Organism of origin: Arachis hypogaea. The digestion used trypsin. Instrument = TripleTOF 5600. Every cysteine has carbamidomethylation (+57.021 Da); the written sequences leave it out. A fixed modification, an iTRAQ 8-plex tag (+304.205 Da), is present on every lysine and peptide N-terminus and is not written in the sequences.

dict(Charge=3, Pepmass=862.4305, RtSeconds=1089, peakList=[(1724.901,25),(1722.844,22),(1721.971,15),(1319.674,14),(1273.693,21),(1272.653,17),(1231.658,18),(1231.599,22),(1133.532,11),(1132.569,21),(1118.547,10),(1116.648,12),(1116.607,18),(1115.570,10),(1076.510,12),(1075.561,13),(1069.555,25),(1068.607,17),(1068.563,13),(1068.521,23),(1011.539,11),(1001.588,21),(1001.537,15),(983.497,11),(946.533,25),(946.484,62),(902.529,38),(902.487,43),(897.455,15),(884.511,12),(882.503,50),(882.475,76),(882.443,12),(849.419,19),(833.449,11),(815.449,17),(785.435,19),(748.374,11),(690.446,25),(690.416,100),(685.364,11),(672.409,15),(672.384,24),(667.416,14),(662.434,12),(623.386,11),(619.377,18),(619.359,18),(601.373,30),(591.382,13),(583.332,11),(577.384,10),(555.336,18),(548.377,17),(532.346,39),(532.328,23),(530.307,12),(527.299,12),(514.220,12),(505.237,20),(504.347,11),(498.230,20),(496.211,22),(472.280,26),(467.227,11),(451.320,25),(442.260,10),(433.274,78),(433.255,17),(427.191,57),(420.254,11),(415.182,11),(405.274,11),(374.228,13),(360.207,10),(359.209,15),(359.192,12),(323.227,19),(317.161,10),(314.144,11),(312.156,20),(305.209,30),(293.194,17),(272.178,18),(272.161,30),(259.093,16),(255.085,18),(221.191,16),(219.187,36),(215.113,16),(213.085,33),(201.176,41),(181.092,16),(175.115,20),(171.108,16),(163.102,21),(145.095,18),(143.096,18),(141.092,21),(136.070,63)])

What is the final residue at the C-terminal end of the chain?
R (arginine).

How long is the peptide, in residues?
21 residues long.

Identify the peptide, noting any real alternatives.
QVSAPDVDSSYGEPTEM[Oxidation]LSPR, probability 99%

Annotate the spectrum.
y2 = 272.178, y3 = 359.209, y6 = 748.374, y7 = 849.419, y8 = 946.484, b1 = 433.274, b2 = 532.346, b3 = 619.377, b4 = 690.416, b6 = 902.487, b8 = 1116.607, y8-CH4SO = 882.475, y11-CH4SO = 1231.599, b3-H2O = 601.373, b4-H2O = 672.409, b10-H2O = 1272.653, a1 = 405.274, a2 = 504.347, a3 = 591.382, int. PDV = 312.156, int. PDVDS = 514.220

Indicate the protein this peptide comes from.
Sucrose-phosphate synthase (Ahy_A01g001265, A0A445EMT6), residues 219 to 239; it is shared, with other genes numbering 1.

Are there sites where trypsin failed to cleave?
Zero.